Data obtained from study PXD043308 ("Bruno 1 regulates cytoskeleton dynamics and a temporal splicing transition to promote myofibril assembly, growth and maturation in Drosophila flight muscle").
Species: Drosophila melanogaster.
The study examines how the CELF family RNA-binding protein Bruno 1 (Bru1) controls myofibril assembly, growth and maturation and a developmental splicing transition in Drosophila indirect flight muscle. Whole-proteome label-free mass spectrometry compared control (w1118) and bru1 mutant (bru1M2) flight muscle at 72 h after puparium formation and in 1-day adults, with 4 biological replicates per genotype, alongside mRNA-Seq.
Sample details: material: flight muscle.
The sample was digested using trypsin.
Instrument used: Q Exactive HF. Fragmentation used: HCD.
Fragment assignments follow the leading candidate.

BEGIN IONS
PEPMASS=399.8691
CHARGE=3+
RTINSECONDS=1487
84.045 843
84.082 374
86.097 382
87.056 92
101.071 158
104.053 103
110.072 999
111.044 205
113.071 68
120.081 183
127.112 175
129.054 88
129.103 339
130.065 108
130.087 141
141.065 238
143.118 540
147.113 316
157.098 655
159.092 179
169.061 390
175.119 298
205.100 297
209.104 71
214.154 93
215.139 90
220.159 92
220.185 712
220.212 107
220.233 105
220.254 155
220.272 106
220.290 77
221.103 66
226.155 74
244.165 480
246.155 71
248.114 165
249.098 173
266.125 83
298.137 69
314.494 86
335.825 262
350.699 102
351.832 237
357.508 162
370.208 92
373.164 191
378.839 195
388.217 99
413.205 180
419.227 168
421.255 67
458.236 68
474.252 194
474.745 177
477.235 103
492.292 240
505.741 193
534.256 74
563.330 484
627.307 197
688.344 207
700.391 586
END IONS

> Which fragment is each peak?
{"imm. Q-NH3": 84.045, "imm. Q": 101.071, "imm. M": 104.053, "imm. H": 110.072, "imm. F": 120.081, "y1": 175.119, "a2": 205.100, "y6^2": 350.699, "y7^2": 419.227, "y3": 421.255, "y8-NH3^2": 474.745, "y4": 492.292, "y5": 563.330, "y6": 700.391}

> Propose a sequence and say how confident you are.
TMQHHAAVFR - 0.99